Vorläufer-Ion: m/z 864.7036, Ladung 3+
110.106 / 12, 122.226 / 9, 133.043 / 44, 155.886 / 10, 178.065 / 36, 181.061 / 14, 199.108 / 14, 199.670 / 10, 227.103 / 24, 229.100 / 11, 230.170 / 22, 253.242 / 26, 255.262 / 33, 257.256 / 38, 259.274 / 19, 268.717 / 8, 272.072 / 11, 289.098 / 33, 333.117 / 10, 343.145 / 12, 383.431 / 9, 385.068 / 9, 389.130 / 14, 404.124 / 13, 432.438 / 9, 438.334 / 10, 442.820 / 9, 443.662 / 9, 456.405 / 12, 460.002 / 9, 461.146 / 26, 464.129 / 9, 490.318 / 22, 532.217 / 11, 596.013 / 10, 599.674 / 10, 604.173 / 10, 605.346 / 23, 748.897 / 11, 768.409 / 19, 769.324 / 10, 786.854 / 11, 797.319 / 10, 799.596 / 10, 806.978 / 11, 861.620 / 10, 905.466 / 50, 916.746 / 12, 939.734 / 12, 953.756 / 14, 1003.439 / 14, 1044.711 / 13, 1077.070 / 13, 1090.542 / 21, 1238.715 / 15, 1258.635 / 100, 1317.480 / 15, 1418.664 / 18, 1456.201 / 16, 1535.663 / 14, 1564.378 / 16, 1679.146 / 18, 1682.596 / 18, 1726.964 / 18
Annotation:
- y2+, 490.318
- y3+, 605.346
- y4+, 768.409
- y5+, 905.466
- y7+, 1090.542
- y9+, 1258.635
- y10+, 1418.664
- b2+, 289.098
- b3+, 404.124
- b4+, 461.146
- b2-NH3+, 272.072
- a1+, 133.043
- int(PMC(+57.02)), 389.130
- whole tag, 230.170
Assignment: C(+57.02)QDGVPEPMC(+57.02)C(+57.02)PAGQHYDNK(+229.16)
Probability correct: 0.99
Chemical formula: C103[13C]4H163N30[15N]O36S4
Monoisotopic mass: 2591.0864 Da
Error: +1.0 ppm
Share of listed intensity explained: 37%
Cleavages seen: 10 of 19
Protein match: Uncharacterized protein (MGAL_10B005637, A0A8B6FYG0)
Location: 742-761
Protein's organism: Mytilus galloprovincialis
Measured neutral mass: 2591.089 Da
Residues whose order the peaks leave open: C1-Q2, V5-C10, P12-A13, G14-Q15, N19-K20

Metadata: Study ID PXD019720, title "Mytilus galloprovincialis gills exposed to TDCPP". The origin of the sample is Mytilus galloprovincialis. The sample: run type: fraction series; material: gills; mixed conditions: control, solvent control (acetone) and TDCPP 10 µg/L at 7 and 28 days; extract: high pH reversed-phase peptide fraction; fraction: fraction 1. Proteins were digested with trypsin. Instrument used: LTQ Orbitrap Elite.